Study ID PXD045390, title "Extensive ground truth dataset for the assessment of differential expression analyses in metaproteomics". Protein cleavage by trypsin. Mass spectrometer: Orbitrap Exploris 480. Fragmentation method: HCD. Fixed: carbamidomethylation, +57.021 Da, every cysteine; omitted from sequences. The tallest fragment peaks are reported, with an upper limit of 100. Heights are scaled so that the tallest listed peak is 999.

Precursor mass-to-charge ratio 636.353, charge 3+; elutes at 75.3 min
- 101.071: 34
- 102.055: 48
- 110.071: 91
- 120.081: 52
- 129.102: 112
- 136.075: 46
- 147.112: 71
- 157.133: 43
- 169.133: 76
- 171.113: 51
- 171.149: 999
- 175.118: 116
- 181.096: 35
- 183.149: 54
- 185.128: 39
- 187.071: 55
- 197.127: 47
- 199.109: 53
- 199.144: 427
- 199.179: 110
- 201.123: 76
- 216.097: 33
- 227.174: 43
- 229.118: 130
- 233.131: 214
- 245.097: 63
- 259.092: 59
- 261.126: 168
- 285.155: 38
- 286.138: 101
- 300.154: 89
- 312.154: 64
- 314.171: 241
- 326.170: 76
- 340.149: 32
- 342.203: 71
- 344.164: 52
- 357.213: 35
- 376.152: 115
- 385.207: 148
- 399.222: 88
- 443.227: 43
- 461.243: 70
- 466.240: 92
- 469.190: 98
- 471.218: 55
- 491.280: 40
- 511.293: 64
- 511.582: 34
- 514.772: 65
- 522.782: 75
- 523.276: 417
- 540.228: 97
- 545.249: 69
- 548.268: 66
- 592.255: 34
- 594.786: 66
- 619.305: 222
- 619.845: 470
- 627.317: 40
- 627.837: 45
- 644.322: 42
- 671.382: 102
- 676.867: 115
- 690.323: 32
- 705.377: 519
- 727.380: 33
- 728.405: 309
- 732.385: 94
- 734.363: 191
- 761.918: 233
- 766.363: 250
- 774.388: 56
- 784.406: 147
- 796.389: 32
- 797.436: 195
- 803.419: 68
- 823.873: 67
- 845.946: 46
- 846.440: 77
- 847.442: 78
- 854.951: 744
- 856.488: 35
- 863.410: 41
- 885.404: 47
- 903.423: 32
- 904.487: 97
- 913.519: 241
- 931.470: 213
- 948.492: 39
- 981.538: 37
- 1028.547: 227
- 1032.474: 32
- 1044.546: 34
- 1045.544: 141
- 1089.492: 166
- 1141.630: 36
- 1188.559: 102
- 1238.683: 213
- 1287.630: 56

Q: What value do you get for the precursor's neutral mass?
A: The neutral mass is 1906.037 Da, from (m/z − 1.00728) × 3.

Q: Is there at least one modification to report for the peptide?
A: No, none.

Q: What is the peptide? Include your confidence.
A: VVDALGNPIDGKGPINATR
Conf.: 99%
Other contenders: none close

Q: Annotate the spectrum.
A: 171.149 -> a(2); 854.951 -> y(17)(2+); 705.377 -> y(14)(2+); 619.845 -> y(12)(2+); 199.144 -> b(2); 728.405 -> y(7); 314.171 -> b(3); 913.519 -> y(9); 761.918 -> y(15)(2+); 1028.547 -> y(10); 1238.683 -> y(12); 797.436 -> y(16)(2+); 385.207 -> b(4); 229.118 -> int(ID); 175.118 -> y(1); 676.867 -> y(13)(2+); 671.382 -> y(6); 286.138 -> int(VDA); 904.487 -> y(18)(2+); 300.154 -> int(DAL); 399.222 -> int(VDAL); 846.440 -> y(17)-NH3(2+); 201.123 -> int(ID-CO); 326.170 -> int(PID); 461.243 -> y(4); 514.772 -> y(10)(2+); 187.071 -> int(DA); 171.113 -> int(LG); 845.946 -> y(17)-H2O(2+); 157.133 -> int(AL-CO); 185.128 -> int(AL); 285.155 -> int(LGN); 1141.630 -> y(11); 357.213 -> a(4)
Likely co-fragmented peptide: M[Oxidation]LDPM[Oxidation]VVGEEHYEVAR, 3+, precursor 636.29. Ions: 261.126 -> b(2); 376.152 -> b(3); 774.388 -> y(6); 1032.474 -> y(8); 1089.492 -> y(9); 1188.559 -> y(10); 1287.630 -> y(11)